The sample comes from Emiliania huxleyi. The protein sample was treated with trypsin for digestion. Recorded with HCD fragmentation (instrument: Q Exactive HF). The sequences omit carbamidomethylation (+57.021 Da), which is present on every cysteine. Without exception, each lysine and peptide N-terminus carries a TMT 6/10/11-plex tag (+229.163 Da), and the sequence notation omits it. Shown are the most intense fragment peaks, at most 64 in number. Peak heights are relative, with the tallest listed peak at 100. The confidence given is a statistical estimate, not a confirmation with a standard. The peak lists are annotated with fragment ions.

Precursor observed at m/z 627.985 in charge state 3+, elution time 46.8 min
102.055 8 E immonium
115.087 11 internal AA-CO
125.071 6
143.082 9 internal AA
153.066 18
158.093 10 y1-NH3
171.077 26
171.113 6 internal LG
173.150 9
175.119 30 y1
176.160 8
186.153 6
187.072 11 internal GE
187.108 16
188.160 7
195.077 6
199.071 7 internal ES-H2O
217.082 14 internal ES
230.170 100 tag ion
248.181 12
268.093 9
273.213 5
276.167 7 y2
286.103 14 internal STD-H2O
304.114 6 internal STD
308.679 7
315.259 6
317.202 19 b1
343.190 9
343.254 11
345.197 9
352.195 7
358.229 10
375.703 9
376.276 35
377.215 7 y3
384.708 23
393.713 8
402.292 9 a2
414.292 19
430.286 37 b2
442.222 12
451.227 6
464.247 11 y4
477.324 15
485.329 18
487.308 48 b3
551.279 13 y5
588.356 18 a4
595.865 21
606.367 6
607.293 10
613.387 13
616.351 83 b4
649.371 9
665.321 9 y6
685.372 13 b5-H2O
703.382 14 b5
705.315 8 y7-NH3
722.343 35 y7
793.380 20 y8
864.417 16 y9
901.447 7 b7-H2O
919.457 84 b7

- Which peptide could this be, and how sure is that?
  1. SLGESTDVAAGNSSTTR (0.99)

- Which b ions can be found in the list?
  b1, b2, b3, b4, b5 and b7.

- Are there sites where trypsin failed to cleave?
  None were missed.

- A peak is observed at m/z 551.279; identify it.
  m/z 551.279 = y5; the last 5 residues (SSTTR), charge 1+.